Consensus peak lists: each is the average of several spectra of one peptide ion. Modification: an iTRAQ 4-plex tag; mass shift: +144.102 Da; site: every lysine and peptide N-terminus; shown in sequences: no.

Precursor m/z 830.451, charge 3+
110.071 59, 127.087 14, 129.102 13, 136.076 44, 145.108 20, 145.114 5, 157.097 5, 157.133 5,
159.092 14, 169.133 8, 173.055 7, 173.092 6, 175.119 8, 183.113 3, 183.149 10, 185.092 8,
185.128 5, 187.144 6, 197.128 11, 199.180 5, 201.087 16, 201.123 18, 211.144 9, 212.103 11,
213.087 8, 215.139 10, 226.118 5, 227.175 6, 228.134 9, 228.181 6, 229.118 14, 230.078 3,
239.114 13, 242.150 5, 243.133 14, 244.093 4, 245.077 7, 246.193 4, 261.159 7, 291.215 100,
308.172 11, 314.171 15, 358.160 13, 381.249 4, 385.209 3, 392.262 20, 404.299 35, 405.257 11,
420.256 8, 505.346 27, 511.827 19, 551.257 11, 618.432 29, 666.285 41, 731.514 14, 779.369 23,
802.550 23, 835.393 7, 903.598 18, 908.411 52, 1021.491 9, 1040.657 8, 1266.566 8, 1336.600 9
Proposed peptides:
1) YNEDLELEDAIHTAILTLK (confident, 99%)
Formula: C106[13C]6H181N25[15N]2O36 | Intensity explained: 74% | Bonds covered: 15 of 18 | Order not fixed by the main ion series: N2-E3, E8-A10
Peak labels: 110.071 -> immonium H; 136.076 -> immonium Y; 145.108 -> whole tag; 157.133 -> int(AI-CO); 173.092 -> int(TA); 185.128 -> int(AI); 187.144 -> int(LT-CO); 197.128 -> int(LT-H2O); 199.180 -> int(IL-CO); 201.123 -> int(DL-CO); 215.139 -> int(LT); 227.175 -> int(IL); 229.118 -> int(DL); 239.114 -> int(HT); 243.133 -> int(LE); 244.093 -> int(NE); 245.077 -> int(ED); 291.215 -> y1; 308.172 -> b1; 358.160 -> int(EDL); 404.299 -> y2; 505.346 -> y3; 511.827 -> y8-H2O++; 551.257 -> b3; 618.432 -> y4; 666.285 -> b4; 731.514 -> y5; 779.369 -> b5; 802.550 -> y6; 835.393 -> b13-H2O++; 903.598 -> y7; 908.411 -> b6; 1021.491 -> b7; 1040.657 -> y8; 1336.600 -> b10

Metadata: The biological source of the sample is Plasmodium falciparum. These are HCD spectra.